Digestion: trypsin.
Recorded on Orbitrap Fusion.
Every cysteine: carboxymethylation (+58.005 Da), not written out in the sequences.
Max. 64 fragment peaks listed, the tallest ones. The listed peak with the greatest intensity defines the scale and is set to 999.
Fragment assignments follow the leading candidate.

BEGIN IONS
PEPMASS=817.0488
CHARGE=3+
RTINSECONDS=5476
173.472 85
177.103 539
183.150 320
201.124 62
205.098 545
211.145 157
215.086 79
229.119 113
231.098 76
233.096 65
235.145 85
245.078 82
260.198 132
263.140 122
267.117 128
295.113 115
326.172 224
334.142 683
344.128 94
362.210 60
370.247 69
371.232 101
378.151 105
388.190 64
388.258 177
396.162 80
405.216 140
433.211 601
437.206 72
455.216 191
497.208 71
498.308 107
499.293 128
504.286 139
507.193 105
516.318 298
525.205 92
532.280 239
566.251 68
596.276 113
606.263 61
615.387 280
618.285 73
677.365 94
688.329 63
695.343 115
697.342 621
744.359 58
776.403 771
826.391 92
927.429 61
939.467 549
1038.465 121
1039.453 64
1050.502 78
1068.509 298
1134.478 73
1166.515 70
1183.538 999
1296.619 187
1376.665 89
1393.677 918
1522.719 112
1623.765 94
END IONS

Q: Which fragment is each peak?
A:
260.198	y2 +LK
388.258	y3 +Q
516.318	y4 +Q
615.387	y5 +V
776.403	y6 +C
939.467	y7 +Y
1068.509	y8 +E
1183.538	y9 +D
1296.619	y10 +I
1393.677	y11 +P
697.342	y11++
1522.719	y12 +E
1623.765	y13 +T
205.098	b2 +GF
334.142	b3 +E
433.211	b4 +V
532.280	b5 +V
695.343	b6 +Y
826.391	b7 +M
927.429	b8 +T
370.247	y3-H2O
371.232	y3-NH3
498.308	y4-H2O
499.293	y4-NH3
1050.502	y8-H2O
1166.515	y9-NH3
1038.465	b9-H2O
177.103	a2
405.216	a4
504.286	a5
183.150	internal-PI-CO
201.124	internal-EV-CO
211.145	internal-PI
215.086	internal-MT-H2O
229.119	internal-EV
231.098	internal-TE
233.096	internal-MT
235.145	internal-VY-CO
245.078	internal-DE
263.140	internal-VY
267.117	internal-YM-CO
295.113	internal-YM
326.172	internal-PID
362.210	internal-VVY
378.151	internal-YMT-H2O
396.162	internal-YMT
455.216	internal-EPID
525.205	internal-YMTE
618.285	internal-PIDEY

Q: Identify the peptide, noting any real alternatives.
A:
1. GFEVVYMTEPIDEYCVQQLK, 99%

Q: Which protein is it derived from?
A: Heat shock protein HSP 90-beta (Hsp90ab1, P11499), residues 507 to 526.

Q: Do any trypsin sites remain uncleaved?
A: None present.

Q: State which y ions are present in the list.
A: y2, y3, y4, y5, y6, y7, y8, y9, y10, y11, y12 and y13.

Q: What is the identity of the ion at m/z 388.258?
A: m/z 388.258, ion y3, the last 3 residues (QLK), charge 1+.